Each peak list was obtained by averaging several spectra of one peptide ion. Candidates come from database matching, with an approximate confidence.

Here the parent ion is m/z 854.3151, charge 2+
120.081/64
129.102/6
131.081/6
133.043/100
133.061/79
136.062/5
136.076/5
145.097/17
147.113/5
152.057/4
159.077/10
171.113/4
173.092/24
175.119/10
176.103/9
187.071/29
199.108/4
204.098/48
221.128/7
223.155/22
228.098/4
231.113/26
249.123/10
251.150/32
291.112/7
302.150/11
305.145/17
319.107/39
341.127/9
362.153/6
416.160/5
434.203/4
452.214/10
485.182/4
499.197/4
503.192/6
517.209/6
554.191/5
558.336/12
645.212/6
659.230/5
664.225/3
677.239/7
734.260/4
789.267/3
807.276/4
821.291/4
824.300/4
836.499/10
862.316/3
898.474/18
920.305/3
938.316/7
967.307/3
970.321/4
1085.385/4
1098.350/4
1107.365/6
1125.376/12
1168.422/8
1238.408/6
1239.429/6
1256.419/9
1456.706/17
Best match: SAC[+57.0215]PTC[+57.0215]GSC[+57.0215]SGMFTAN
Est. probability: 99%
PTMs: carbamidomethylation on C3, carbamidomethylation on C6 and carbamidomethylation on C9
Molecular formula: C65H102N20O26S4
Protein: Dihydroxy-acid dehydratase (ilvD, P05791)
Protein positions: 187-202
Residues whose order the peaks leave open: S1-A2, C9-G11
Fragment ions:
120.081	imm. F
131.081	a(2)
133.043	imm. C(cam)
133.061	y(1)
145.097	int TA-CO
159.077	b(2)
171.113	int PT-CO
173.092	int TA
187.071	y(2)-NH3
199.108	int PT
204.098	y(2)
221.128	int FT-CO
231.113	int FT-H2O
249.123	int FT
291.112	a(3)
305.145	y(3)
319.107	b(3)
416.160	b(4)
434.203	y(4)-H2O
452.214	y(4)
499.197	b(5)-H2O
503.192	int PTC[+57.0215]GS
517.209	b(5)
659.230	b(6)-H2O
677.239	b(6)
734.260	b(7)
821.291	b(8)
1107.365	b(11)-H2O
1125.376	b(11)
1238.408	b(12)-H2O
1239.429	b(12)-H2O isotope
1256.419	b(12)

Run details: The sample was taken from Escherichia coli. Fragmentation technique: HCD.